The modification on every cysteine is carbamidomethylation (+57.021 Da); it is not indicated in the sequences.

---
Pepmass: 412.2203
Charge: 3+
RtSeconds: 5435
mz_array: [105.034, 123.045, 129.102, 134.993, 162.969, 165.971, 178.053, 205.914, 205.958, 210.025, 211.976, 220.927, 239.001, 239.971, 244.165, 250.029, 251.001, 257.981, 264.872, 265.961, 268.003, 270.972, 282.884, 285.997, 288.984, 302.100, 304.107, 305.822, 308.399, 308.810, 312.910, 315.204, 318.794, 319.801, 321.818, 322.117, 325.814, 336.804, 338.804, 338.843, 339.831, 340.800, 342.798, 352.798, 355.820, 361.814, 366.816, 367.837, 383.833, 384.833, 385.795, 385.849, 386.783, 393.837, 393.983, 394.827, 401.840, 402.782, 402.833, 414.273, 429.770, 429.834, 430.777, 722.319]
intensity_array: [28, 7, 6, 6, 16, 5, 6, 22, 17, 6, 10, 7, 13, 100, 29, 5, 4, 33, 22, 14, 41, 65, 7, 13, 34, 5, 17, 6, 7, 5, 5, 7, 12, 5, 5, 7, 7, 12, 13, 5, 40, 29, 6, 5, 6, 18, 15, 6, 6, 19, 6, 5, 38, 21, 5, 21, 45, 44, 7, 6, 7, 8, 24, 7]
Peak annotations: 244.165 y2; 315.204 y3; 414.273 y4; 722.319 b5; 129.102 y1-H2O
Match: KEWYDVVAPK (good)
PTMs: none | Error: -0.2 ppm | Share of listed intensity explained: 5% | Backbone bonds with an ion: 4 of 9 | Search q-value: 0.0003 | Measured neutral mass: 1233.639 Da | Residues the ladder does not order: K1-D5, P9-K10

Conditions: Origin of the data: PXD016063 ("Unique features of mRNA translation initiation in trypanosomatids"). The study covers Leishmania tarentolae and Trypanosoma cruzi strain CL Brener. The protease used was trypsin. Instrument used: Q Exactive.